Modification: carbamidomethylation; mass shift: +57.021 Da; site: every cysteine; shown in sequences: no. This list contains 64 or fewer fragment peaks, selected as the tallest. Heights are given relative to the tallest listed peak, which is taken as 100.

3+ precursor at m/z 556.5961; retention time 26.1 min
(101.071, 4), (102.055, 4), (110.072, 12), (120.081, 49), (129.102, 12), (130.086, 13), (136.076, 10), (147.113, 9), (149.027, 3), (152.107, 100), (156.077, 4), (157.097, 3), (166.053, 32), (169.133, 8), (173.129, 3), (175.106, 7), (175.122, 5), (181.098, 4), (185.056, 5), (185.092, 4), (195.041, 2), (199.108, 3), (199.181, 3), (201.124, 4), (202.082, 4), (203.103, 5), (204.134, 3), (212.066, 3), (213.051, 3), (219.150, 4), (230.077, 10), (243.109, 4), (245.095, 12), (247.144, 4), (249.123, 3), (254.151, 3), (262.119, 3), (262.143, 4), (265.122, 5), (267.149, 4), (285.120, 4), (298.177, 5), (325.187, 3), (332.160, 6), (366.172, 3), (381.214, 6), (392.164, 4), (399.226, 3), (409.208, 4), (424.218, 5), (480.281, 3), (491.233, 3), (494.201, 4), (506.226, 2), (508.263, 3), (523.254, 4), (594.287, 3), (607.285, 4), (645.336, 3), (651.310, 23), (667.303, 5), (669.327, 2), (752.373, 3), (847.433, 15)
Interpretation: DNTPM[+15.9949]FVK[+68.0262]GANFDK (confidence 99%)
Formula: C74H110N18O24S
Precursor error: +0.2 ppm
Explained intensity: 36%
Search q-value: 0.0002
Source protein: Glyceraldehyde-3-phosphate dehydrogenase A (gapA, P0A9B4)
Location: 125-138
Organism: Escherichia coli
Precursor neutral mass: 1666.766 Da
Residues the ladder does not order: D1-N2, P4-V7
Ion assignments:
(101.071, 4) "?", (102.055, 4) "?", (110.072, 12) "?", (120.081, 49) "imm(F)", (129.102, 12) "y1-H2O+", (130.086, 13) "y1-NH3+", (136.076, 10) "?", (147.113, 9) "y1+", (149.027, 3) "?", (152.107, 100) "?", (156.077, 4) "?", (157.097, 3) "?", (166.053, 32) "?", (169.133, 8) "?", (173.129, 3) "?", (175.106, 7) "?", (175.122, 5) "?", (181.098, 4) "?", (185.056, 5) "?", (185.092, 4) "?", (195.041, 2) "?", (199.108, 3) "?", (199.181, 3) "?", (201.124, 4) "?", (202.082, 4) "a2+", (203.103, 5) "?", (204.134, 3) "?", (212.066, 3) "b2-H2O+", (213.051, 3) "b2-NH3+", (219.150, 4) "?", (230.077, 10) "b2+", (243.109, 4) "internal GAN", (245.095, 12) "?", (247.144, 4) "?", (249.123, 3) "?", (254.151, 3) "?", (262.119, 3) "?", (262.143, 4) "y2+", (265.122, 5) "?", (267.149, 4) "?", (285.120, 4) "?", (298.177, 5) "?", (325.187, 3) "internal K[+68.0262]GA", (332.160, 6) "?", (366.172, 3) "?", (381.214, 6) "?", (392.164, 4) "internal PM[+15.9949]F", (399.226, 3) "?", (409.208, 4) "y3+", (424.218, 5) "y7++", (480.281, 3) "?", (491.233, 3) "internal PM[+15.9949]FV", (494.201, 4) "?", (506.226, 2) "y4-NH3+", (508.263, 3) "?", (523.254, 4) "y4+", (594.287, 3) "y5+", (607.285, 4) "?", (645.336, 3) "?", (651.310, 23) "y6+", (667.303, 5) "?", (669.327, 2) "y11++", (752.373, 3) "?", (847.433, 15) "y7+"

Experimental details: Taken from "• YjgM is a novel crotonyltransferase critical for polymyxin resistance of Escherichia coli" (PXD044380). The sample material stems from Escherichia coli. Recorded for this sample: material: whole-cell protein; genotype: wild type; extract: crotonyl-lysine peptide enrichment. The peptides result from digestion with trypsin. The instrument was Q Exactive, and the fragmentation method was HCD.